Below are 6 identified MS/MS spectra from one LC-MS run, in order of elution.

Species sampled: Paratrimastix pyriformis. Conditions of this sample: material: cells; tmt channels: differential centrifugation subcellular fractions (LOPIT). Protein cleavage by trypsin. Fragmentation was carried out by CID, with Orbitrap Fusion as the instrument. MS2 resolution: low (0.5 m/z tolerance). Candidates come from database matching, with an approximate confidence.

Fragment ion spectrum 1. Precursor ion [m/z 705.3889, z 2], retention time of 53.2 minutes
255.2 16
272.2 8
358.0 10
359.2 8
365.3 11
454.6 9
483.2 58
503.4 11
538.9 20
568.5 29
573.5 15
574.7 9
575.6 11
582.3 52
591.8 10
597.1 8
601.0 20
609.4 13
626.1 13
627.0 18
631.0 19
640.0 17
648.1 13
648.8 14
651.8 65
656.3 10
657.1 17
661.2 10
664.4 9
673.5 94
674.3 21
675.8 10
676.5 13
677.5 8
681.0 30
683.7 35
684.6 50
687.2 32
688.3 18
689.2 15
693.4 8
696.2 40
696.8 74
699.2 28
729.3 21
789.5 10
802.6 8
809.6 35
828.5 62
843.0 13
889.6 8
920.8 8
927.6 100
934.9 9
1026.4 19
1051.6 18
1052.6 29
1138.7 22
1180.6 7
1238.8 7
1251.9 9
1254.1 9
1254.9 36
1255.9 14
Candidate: [+229.1629]-Q[+0.9840]GGQQVVPNPR
Confidence: highly likely
Other contenders: [+229.1629]-QGGQ[+0.9840]QVVPNPR (less likely)
Protein: Heat shock 70 kDa protein 14 (PAPYR_6858, A0ABQ8UEE5)
Explained peaks (top candidate):
272.2 → y2
483.2 → y4
582.3 → y5
809.6 → y7
1051.6 → y10
601.0 → b4
729.3 → b5
828.5 → b6
927.6 → b7
1138.7 → b9
664.4 → y6-NH3
696.8 → prec-H2O++

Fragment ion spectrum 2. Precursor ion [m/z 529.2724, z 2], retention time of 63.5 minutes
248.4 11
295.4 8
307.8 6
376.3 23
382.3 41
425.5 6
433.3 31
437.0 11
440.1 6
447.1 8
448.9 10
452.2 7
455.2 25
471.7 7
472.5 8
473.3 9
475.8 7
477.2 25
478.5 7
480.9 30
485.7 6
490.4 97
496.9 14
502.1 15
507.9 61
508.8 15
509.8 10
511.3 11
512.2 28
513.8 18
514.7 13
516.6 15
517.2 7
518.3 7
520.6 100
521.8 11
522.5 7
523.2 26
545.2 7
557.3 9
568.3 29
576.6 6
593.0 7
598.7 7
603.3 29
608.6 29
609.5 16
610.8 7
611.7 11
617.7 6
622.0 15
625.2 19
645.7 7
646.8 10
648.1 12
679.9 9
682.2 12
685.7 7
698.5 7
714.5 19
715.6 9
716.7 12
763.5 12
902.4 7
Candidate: MYC[+57.0215]LGGK[+229.1629]
Confidence: highly likely
Other contenders: n/a
Protein: CRE-TAG-53 protein (PAPYR_2922, A0ABQ8UND7)
Explained peaks:
376.3 → y1
433.3 → y2
490.4 → y3
603.3 → y4
763.5 → y5
382.3 → y5++
455.2 → b3
568.3 → b4
625.2 → b5
682.2 → b6
520.6 → prec-H2O++

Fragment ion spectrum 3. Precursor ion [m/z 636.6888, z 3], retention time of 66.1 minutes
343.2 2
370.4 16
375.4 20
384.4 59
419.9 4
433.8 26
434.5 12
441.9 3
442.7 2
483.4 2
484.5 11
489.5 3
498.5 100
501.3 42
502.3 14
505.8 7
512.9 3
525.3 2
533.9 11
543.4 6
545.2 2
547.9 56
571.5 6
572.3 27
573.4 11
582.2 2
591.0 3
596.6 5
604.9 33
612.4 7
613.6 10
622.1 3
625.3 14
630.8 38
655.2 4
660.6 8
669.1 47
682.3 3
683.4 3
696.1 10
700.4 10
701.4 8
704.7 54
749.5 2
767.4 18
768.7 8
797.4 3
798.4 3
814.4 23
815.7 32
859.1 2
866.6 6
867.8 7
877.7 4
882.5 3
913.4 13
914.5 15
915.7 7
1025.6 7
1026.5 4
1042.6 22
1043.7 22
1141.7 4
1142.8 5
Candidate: [+229.1629]-LTVSHVQ[+0.9840]VNQAPTQR
Confidence: almost certain
Other contenders: n/a
Protein: 60S ribosomal protein L17 (PAPYR_9560, A0ABQ8UDM6)
Explained peaks:
501.3 → y4
572.3 → y5
700.4 → y6
814.4 → y7
913.4 → y8
1042.6 → y9
1141.7 → y10
571.5 → y10++
343.2 → b1
543.4 → b3
767.4 → b5
384.4 → b5++
866.6 → b6
433.8 → b6++
498.5 → b7++
547.9 → b8++
604.9 → b9++
669.1 → b10++
704.7 → b11++
797.4 → y7-NH3
612.4 → b4-H2O
749.5 → b5-H2O
630.8 → prec-H2O+++
502.3 → y4 isotope
573.4 → y5 isotope

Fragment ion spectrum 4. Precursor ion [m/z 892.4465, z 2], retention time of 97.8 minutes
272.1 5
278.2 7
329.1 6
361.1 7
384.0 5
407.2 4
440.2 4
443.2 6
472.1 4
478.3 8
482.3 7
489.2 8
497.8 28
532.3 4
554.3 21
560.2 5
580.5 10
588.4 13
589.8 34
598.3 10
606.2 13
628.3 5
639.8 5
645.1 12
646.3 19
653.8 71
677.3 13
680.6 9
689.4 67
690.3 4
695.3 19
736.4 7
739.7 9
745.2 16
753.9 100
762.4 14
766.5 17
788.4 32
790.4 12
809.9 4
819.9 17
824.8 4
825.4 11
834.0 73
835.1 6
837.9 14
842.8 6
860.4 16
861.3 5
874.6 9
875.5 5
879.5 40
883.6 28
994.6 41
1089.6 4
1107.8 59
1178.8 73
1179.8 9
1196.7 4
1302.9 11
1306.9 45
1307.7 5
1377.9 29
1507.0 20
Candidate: [+229.1629]-VNHDAIDLAQAEC[+57.0215]V
Confidence: almost certain
Other contenders: n/a
Termini: one end was not made by the enzyme
Explained peaks:
278.2 → y2
407.2 → y3
478.3 → y4
606.2 → y5
677.3 → y6
790.4 → y7
443.2 → b2
580.5 → b3
695.3 → b4
766.5 → b5
879.5 → b6
994.6 → b7
1107.8 → b8
1178.8 → b9
1306.9 → b10
1377.9 → b11
689.4 → b11++
1507.0 → b12
753.9 → b12++
834.0 → b13++
588.4 → y5-H2O
883.6 → prec-H2O++
1179.8 → b9 isotope
1307.7 → b10 isotope

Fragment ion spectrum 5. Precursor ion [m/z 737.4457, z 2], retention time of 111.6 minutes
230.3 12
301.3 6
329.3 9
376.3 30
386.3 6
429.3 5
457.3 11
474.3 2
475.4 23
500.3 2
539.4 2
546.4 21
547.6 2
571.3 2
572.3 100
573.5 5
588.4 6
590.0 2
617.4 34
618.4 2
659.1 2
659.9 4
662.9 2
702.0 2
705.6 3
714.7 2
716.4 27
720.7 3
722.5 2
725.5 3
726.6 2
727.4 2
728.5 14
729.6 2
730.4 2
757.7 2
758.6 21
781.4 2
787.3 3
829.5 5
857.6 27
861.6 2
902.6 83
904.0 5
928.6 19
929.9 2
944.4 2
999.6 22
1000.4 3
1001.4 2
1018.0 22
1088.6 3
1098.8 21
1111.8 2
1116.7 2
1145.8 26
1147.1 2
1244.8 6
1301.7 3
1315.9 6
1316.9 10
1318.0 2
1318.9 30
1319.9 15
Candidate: [+229.1629]-VGADWVAAVK[+229.1629]
Confidence: almost certain
Other contenders: n/a
Protein: Ankyrin repeat protein (PAPYR_10338, A0ABQ8U654); Termini: one end was not made by the enzyme
Explained peaks:
376.3 → y1
475.4 → y2
546.4 → y3
617.4 → y4
716.4 → y5
902.6 → y6
1088.6 → y8
1145.8 → y9
329.3 → b1
386.3 → b2
457.3 → b3
572.3 → b4
758.6 → b5
857.6 → b6
928.6 → b7
999.6 → b8
1098.8 → b9
301.3 → a1
429.3 → a3
829.5 → a6
728.5 → prec-H2O++
547.6 → y3 isotope
618.4 → y4 isotope
1000.4 → b8 isotope

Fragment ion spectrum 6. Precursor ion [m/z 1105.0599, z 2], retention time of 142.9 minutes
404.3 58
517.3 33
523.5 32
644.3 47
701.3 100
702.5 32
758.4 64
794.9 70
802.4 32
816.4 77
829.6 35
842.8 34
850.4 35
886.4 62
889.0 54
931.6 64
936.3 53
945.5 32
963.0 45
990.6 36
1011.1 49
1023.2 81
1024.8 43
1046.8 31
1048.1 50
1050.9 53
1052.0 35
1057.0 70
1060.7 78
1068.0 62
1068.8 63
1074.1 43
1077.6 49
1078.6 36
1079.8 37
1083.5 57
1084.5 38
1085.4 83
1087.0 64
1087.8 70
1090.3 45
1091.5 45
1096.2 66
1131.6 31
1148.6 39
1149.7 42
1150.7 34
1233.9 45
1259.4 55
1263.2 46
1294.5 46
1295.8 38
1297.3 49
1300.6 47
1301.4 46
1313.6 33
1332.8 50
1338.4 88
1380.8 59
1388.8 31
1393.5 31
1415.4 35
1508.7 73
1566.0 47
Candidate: [+229.1629]-TLAENAGMNFN[+0.9840]DVLSNLR
Confidence: highly likely
Other contenders: n/a
Protein: CCT-theta (PAPYR_2880, A0ABQ8UNA1)
Explained peaks:
701.3 → y6
816.4 → y7
931.6 → y8
1078.6 → y9
1380.8 → y12
644.3 → b4
758.4 → b5
829.6 → b6
886.4 → b7
1131.6 → b9
1393.5 → b11
1508.7 → b12
1096.2 → prec-H2O++